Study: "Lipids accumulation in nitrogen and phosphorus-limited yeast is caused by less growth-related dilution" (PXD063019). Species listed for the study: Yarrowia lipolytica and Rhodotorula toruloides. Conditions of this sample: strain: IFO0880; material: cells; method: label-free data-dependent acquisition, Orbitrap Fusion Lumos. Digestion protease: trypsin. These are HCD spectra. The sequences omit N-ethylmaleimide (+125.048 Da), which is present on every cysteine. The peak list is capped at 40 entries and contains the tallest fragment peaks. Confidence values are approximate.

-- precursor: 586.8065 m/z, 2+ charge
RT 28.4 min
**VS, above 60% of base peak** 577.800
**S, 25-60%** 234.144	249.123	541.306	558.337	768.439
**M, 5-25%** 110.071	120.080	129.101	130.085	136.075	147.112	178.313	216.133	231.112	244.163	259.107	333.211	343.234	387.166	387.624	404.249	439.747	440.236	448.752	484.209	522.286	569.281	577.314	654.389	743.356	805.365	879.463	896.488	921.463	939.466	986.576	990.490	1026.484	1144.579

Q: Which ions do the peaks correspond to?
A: 147.112 (y1 +K), 234.144 (y2 +S), 333.211 (y3 +V), 404.249 (y4 +A), 541.306 (y5 +H), 654.389 (y6 +L), 768.439 (y7 +N), 896.488 (y8 +Q), 448.752 (y8++), 522.286 (y9++ +F), 939.466 (b8), 1026.484 (b9 +S), 129.101 (y1-H2O), 130.085 (y1-NH3), 216.133 (y2-H2O), 879.463 (y8-NH3), 439.747 (y8-H2O++), 440.236 (y8-NH3++), 259.107 (b2-H2O), 387.166 (b3-H2O), 921.463 (b8-H2O), 249.123 (a2), 577.800 (prec-H2O++), 110.071 (imm. H), 120.080 (imm. F)

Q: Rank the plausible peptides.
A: EFQNLHAVSK, probability 99%

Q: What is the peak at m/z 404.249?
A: For m/z 404.249, the assignment is y4: the last 4 residues (AVSK), charge 1+.

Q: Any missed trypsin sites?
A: Missed sites: 0.

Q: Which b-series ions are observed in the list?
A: b8 and b9.